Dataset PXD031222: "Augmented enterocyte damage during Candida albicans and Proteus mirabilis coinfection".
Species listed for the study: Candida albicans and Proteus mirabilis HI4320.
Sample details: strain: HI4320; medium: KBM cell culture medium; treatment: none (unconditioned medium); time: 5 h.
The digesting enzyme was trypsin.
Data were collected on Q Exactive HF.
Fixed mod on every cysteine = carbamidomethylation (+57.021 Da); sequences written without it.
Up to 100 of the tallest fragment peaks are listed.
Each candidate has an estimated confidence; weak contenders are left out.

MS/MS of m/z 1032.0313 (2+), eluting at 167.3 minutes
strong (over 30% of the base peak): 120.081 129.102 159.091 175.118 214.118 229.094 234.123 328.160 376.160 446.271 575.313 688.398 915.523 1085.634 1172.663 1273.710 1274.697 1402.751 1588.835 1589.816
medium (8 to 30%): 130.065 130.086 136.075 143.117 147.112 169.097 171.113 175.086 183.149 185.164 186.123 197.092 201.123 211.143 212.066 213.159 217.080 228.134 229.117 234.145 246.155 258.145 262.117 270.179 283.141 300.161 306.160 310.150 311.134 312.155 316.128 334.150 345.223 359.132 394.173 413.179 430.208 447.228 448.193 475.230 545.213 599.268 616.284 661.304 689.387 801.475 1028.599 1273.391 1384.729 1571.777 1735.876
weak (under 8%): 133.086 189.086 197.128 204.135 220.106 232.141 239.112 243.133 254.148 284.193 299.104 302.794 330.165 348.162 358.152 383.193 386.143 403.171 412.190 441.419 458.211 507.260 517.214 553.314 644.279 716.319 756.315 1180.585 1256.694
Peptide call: VNNFWETSGLNILETVAR
Reliability: secure
Modifications: none
Molecular formula: C92H143N25O29
Calculated mass: 2062.0484 Da
Precursor mass error: -0.1 ppm
Bonds covered: 16 of 17
Protein's organism: Proteus mirabilis
Stretches of unproven order: V1-N2
Fragment assignments:
  120.081 immonium F
  143.117 internal GL-CO
  159.091 immonium W
  171.113 internal GL
  175.118 y1
  186.123 a2
  189.086 internal TS
  197.092 b2-NH3
  201.123 internal TV
  214.118 b2
  228.134 internal LN
  229.094 internal NN
  234.123 internal NF-CO
  243.133 internal LE
  246.155 y2
  258.145 internal SGL
  262.117 internal NF
  300.161 a3
  310.150 b3-H2O
  311.134 b3-NH3
  312.155 internal ETV-H2O
  316.128 internal WE
  328.160 b3
  330.165 internal ETV
  345.223 y3
  376.160 internal NNF
  446.271 y4
  448.193 internal NFW
  475.230 b4
  575.313 y5
  644.279 b5-NH3
  661.304 b5
  688.398 y6
  801.475 y7
  915.523 y8
  1028.599 y9
  1085.634 y10
  1172.663 y11
  1256.694 y12-NH3
  1273.710 y12
  1384.729 y13-H2O
  1402.751 y13
  1588.835 y14
  1735.876 y15